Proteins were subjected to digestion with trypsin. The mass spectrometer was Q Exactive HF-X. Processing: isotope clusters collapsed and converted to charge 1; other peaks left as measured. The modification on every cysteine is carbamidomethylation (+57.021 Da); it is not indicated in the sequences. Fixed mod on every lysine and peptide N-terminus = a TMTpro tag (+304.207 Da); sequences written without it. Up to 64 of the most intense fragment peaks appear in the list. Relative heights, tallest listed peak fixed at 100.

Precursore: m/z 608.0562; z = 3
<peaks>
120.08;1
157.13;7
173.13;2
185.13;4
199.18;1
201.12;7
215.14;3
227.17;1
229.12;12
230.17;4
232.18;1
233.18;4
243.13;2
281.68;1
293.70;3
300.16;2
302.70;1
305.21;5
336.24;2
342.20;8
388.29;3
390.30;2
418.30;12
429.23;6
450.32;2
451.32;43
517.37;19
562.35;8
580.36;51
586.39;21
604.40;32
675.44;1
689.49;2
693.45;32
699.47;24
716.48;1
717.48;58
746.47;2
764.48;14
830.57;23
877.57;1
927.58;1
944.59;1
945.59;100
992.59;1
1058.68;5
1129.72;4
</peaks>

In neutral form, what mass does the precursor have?
Evaluating 3 × (m/z − 1.00728) gives 1821.147 Da.

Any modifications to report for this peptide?
No, none to report.

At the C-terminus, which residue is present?
Lysine (K).

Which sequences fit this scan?
  LVSLLDLALEK (very high)

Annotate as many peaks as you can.
157.13 internal LA-CO
173.13 internal SL-CO
185.13 internal LA
199.18 internal LL-CO
201.12 internal SL
215.14 internal LE-CO
227.17 internal LL
229.12 internal LD
243.13 internal LE
281.68 y2-H2O 2+
300.16 internal DLA
305.21 cleaved tag
342.20 internal LLD
390.30 a1
418.30 b1
429.23 internal SLLD
451.32 y1
517.37 b2
562.35 y2-H2O
580.36 y2
586.39 b3-H2O
604.40 b3
675.44 y3-H2O
689.49 a4
693.45 y3
699.47 b4-H2O
717.48 b4
746.47 y4-H2O
764.48 y4
830.57 b5
877.57 y5
927.58 b6-H2O
945.59 b6
992.59 y6
1058.68 b7
1129.72 b8